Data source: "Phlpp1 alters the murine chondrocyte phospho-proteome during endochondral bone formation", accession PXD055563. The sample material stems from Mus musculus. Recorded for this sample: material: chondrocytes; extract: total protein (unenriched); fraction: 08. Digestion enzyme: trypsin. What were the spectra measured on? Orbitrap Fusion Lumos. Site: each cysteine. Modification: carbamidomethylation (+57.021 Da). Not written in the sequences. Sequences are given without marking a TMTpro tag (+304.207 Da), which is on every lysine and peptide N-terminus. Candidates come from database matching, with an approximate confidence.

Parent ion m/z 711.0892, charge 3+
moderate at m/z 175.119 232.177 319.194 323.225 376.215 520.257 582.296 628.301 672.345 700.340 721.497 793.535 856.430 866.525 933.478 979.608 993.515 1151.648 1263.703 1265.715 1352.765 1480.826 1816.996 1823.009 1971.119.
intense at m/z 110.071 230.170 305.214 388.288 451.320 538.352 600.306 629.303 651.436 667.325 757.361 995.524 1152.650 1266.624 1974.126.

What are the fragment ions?
305.214 is whole tag, 451.320 is y1, 538.352 is y2, 651.436 is y3, 866.525 is y5, 979.608 is y6, 1151.648 is y8, 1152.650 is b6, 1352.765 is b8, 1480.826 is b9

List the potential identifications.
{"GKGEGDLSQLSK": "99%"}

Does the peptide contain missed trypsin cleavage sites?
1, namely after K2.

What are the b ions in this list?
b6, b8 and b9.